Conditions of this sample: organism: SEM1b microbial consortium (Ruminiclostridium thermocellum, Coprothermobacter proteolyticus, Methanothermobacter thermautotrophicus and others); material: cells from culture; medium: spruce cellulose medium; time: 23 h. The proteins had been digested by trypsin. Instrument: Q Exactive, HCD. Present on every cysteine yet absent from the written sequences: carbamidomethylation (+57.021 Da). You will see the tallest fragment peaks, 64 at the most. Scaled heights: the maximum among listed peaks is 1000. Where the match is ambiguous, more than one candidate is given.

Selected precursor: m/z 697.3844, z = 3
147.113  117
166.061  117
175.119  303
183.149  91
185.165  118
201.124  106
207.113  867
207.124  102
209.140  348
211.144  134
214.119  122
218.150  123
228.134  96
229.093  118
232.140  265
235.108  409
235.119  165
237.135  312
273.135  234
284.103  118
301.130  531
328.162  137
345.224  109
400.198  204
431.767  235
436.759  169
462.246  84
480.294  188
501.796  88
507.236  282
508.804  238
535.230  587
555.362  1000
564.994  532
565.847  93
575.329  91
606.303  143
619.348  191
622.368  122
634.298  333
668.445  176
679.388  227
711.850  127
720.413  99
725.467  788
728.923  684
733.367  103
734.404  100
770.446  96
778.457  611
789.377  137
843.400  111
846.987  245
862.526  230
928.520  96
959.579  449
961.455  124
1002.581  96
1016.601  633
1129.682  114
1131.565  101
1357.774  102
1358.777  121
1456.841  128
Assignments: y1 (175.119), int. LP-CO (183.149), a2 (207.113), int. PH-CO (207.124), int. HV-CO (209.140), int. LP (211.144), int. VN (214.119), int. NL (228.134), int. NN (229.093), y2 (232.140), b2 (235.108), int. PH (235.119), int. HV (237.135), int. YH-CO (273.135), int. YH (301.130), int. VNN (328.162), y3 (345.224), int. YHV (400.198), y8^2 (431.767), y9^2 (480.294), a4 (507.236), y10^2 (508.804), b4 (535.230), y5 (555.362), y16^3 (564.994), a5 (606.303), y17^3 (619.348), y12^2 (622.368), b5 (634.298), y6 (668.445), y13^2 (679.388), b13^2 (711.850), y14-NH3^2 (720.413), y7 (725.467), y14^2 (728.923), b6 (733.367), y15^2 (778.457), y16^2 (846.987), y8 (862.526), y17^2 (928.520), y9 (959.579), b8 (961.455), y10 (1016.601), y11 (1129.682), b10 (1131.565), y13 (1357.774), y13 iso1 (1358.777), y14 (1456.841)
Best match: SFYHVVNNLGPHGLPLIGR [near certain, 99%]
Mods: none | Precursor error: +4.4 ppm | Matched intensity: 88% | Bonds covered: 16 of 18 | Residues the ladder does not order: S1-F2, P15-L16